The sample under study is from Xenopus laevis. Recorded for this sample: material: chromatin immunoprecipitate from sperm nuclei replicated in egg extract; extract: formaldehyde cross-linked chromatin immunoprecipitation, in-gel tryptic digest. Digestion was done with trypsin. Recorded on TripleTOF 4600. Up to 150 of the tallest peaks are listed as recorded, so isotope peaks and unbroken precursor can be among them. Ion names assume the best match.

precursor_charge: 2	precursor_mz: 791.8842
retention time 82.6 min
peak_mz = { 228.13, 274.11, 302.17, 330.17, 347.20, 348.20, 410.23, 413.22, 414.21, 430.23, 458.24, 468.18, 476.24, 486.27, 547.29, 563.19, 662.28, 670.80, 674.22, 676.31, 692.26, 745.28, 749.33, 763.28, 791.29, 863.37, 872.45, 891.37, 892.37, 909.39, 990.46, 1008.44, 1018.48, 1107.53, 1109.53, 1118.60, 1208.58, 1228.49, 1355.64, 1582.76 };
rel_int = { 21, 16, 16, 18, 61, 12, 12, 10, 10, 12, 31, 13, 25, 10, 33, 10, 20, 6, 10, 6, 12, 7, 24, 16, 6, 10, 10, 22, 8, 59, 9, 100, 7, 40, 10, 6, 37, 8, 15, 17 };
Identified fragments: b3 at 228.13; y3-NH3 at 330.17; y3 at 347.20; FTV internal at 348.20; b5-H2O at 458.24; b5 at 476.24; y5 at 547.29; y7 at 749.33; y8-H2O at 891.37; y8-H2O iso1 at 892.37; y8 at 909.39; y9 at 1008.44; b10-H2O at 1018.48; b11 at 1107.53; y11 at 1208.58; y12 at 1355.64
Best hit: VGAFTVVC(cam)SDAEEAK 0.90
Formula: C67H107N17O25S | Monoisotopic mass: 1581.7345 Da | Mass error: +12.2 ppm | Explained intensity: 66% | Precursor neutral mass: 1581.754 Da | Order not shown by the fragments: V1-A3, S9-D10, E13-K15